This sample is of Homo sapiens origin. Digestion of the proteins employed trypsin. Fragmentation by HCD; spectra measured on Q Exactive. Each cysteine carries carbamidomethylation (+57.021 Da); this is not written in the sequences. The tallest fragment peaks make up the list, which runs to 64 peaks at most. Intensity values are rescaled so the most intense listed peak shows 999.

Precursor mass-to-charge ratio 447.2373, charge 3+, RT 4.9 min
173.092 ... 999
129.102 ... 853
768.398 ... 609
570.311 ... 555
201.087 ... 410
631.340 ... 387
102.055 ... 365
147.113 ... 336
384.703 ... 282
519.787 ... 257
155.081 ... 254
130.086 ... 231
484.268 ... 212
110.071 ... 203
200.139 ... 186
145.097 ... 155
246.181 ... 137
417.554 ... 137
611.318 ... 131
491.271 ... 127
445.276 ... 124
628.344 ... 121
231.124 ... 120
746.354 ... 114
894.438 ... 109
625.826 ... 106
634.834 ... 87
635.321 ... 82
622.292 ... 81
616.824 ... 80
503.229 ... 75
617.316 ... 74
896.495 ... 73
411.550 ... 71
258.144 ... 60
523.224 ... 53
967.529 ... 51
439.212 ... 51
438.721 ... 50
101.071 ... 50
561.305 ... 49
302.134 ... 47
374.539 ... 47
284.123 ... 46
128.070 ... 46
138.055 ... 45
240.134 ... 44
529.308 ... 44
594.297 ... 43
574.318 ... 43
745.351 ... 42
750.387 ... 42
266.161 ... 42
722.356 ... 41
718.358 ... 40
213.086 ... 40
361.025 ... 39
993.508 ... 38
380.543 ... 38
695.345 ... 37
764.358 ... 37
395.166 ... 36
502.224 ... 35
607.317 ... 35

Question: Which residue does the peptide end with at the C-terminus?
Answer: Lysine, K.

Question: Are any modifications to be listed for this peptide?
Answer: No.

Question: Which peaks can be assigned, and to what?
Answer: 173.092 [a2], 129.102 [y1-18], 768.398 [y7], 570.311 [y11^2], 201.087 [b2], 631.340 [y6], 102.055 [imm E], 147.113 [y1], 384.703 [y7^2], 519.787 [y10^2], 130.086 [y1-17], 484.268 [y9^2], 110.071 [imm H], 200.139 [internal AK], 246.181 [y2], 445.276 [y4], 625.826 [y12-18^2], 634.834 [y12^2], 896.495 [y8], 967.529 [y9], 439.212 [b9-18^2], 101.071 [imm Q], 561.305 [y11-18^2], 302.134 [b3], 284.123 [b3-18], 574.318 [y5], 750.387 [y7-18], 266.161 [internal KH], 380.543 [y11^3], 395.166 [internal HGEA]

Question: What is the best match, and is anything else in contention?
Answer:
1) AETAAKHGEAQVK (confidence 99%)